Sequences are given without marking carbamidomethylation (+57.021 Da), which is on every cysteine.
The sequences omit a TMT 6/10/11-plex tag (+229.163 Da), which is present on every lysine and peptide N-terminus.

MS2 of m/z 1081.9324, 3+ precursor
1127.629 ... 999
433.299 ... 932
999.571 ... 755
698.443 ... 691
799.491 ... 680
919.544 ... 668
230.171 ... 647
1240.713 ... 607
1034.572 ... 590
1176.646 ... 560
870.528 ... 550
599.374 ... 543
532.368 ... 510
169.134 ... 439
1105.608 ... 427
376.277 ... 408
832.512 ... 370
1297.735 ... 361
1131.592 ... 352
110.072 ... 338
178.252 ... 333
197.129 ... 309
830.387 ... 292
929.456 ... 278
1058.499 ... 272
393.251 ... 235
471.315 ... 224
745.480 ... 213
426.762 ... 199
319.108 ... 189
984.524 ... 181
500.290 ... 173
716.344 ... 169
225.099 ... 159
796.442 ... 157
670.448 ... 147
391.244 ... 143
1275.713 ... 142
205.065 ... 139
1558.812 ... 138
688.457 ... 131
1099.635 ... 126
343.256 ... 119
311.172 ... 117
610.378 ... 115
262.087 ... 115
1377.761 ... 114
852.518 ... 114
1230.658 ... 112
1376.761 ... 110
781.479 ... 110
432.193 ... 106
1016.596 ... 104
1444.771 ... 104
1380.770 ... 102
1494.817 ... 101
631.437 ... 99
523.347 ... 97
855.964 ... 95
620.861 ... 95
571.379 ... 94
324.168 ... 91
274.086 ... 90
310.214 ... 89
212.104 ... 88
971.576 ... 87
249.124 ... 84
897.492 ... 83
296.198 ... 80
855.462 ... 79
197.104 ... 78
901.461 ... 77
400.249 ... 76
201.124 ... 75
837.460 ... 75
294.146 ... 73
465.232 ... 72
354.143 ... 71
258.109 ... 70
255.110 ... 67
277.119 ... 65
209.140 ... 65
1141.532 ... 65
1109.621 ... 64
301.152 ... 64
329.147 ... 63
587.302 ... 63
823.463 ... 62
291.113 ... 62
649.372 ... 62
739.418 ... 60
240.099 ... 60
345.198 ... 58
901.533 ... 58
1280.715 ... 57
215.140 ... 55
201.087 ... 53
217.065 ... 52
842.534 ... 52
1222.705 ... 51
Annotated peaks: 376.277 [y_1]; 433.299 [y_2]; 532.368 [y_3]; 631.437 [y_4]; 688.457 [y_5]; 745.480 [y_6]; 832.512 [y_7]; 919.544 [y_8]; 1034.572 [y_9]; 1105.608 [y_10]; 1176.646 [y_11]; 1275.713 [y_12]; 1376.761 [y_13]; 343.256 [b_1]; 471.315 [b_2]; 599.374 [b_3]; 698.443 [b_4]; 799.491 [b_5]; 870.528 [b_6]; 999.571 [b_7]; 1127.629 [b_8]; 1240.713 [b_9]; 1297.735 [b_10]; 1444.771 [b_11]; 1558.812 [b_12]; 901.533 [y_8-H2O]; 781.479 [b_5-H2O]; 852.518 [b_6-H2O]; 1109.621 [b_8-H2O]; 1222.705 [b_9-H2O]; 1280.715 [b_10-NH3]; 1380.770 [b_11-CH4SO]; 1494.817 [b_12-CH4SO]; 571.379 [a_3]; 670.448 [a_4]; 842.534 [a_6]; 971.576 [a_7]; 1099.635 [a_8]; 169.134 [internal-PV-CO]; 197.129 [internal-PV]; 201.087 [internal-AE]; 201.124 [internal-VT]; 205.065 [internal-GM[Oxidation]]; 212.104 [internal-NP]; 215.140 [internal-LT]; 240.099 [internal-EQ-H2O]; 258.109 [internal-EQ]; 262.087 [internal-M[Oxidation]N]; 301.152 [internal-SGGV]; 310.214 [internal-PVL]; 311.172 [internal-NPV]; 319.108 [internal-GM[Oxidation]N]; 329.147 [internal-AEQ]; 432.193 [internal-LGM[Oxidation]N]; 230.171 [cleaved tag]; 1377.761 [y_13 isotope]
Proposed peptides:
1. LQQVTAEQLGM[Oxidation]NPVLTVAAN[Deamidated]SSGGVVGK, probability 0.99
Molecular formula: C134[13C]8H241N35[15N]2O46S; Monoisotopic mass: 3242.7586 Da; Precursor mass error: +5.2 ppm; Intensity explained: 73%; Protein's organism: Desulfitobacterium hafniense; Measured neutral mass: 3242.775 Da; Order not shown by the fragments: P13-L15

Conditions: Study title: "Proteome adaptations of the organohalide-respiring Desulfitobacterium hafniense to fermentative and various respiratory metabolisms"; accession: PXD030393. The specimen is from Desulfitobacterium hafniense DCB-2. Conditions of this sample: strain: DCB-2; material: cells; extract: OFF-Gel peptide fraction; fraction: 01. The protease used was trypsin. Instrument: Orbitrap Fusion Lumos; fragmentation: HCD.